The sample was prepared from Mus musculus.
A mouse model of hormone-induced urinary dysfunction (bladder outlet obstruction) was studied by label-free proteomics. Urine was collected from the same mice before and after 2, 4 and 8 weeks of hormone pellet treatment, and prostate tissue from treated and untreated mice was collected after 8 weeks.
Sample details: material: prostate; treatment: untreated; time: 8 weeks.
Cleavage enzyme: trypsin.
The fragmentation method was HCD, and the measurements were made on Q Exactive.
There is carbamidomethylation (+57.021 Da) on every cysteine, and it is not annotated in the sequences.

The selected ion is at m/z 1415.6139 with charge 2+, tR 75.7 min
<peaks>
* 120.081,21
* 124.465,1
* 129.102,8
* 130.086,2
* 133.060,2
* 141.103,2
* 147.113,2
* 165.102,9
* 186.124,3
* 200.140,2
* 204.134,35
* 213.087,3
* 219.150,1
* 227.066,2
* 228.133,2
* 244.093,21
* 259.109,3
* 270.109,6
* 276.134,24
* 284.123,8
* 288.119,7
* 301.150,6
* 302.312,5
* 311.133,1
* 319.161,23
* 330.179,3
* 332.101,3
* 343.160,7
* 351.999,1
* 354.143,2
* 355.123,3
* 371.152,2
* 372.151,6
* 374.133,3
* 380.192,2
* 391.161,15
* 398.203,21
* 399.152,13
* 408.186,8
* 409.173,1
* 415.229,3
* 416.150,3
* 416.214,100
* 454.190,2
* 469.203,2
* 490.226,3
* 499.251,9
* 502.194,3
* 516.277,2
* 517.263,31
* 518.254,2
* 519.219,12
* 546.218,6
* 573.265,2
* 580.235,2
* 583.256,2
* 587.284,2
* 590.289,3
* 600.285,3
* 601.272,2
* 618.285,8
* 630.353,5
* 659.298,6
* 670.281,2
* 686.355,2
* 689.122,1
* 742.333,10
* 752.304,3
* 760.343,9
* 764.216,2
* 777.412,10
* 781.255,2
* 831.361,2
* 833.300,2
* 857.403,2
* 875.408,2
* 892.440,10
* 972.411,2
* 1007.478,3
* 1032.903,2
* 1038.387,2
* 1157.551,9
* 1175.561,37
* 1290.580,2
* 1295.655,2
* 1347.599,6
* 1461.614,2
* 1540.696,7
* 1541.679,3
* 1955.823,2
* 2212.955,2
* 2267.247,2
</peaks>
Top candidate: FQDQVSGLCGNYNGDPADDFLTPDGK, high
Molecular formula: C121H176N32O45S
Calculated monoisotopic mass: 2829.2188 Da
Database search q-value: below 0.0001
From protein: Mucin-2 (Fcgbpl1, E9PVG8)
Protein's organism: Mus musculus
Measured neutral mass: 2829.213 Da
Residues the ladder does not order: F1-Q2, S6-L8, C9-N13, P16-A17
Matched peaks: 147.113 y1 +K, 204.134 y2 +G, 319.161 y3 +D, 416.214 y4 +P, 517.263 y5 +T, 630.353 y6 +L, 777.412 y7 +F, 892.440 y8 +D, 1007.478 y9 +D, 1175.561 y11 +PA, 1290.580 y12 +D, 1347.599 y13 +G, 1955.823 y18, 2212.955 y21 +SGL, 276.134 b2 +FQ, 391.161 b3 +D, 519.219 b4 +Q, 618.285 b5 +V, 129.102 y1-H2O, 130.086 y1-NH3, 186.124 y2-H2O, 301.150 y3-H2O, 398.203 y4-H2O, 499.251 y5-H2O, 875.408 y8-NH3, 1157.551 y11-H2O, 259.109 b2-NH3, 374.133 b3-NH3, 502.194 b4-NH3, 600.285 b5-H2O, 857.403 b8-H2O, 590.289 a5, 200.140 internal-QV-CO, 213.087 internal-DP, 228.133 internal-QV, 244.093 internal-QD, 270.109 internal-GDP, 284.123 internal-DPA, 332.101 internal-CGN, 343.160 internal-DQV, 372.151 internal-QDQ, 399.152 internal-DPAD, 546.218 internal-PADDF, 120.081 F immonium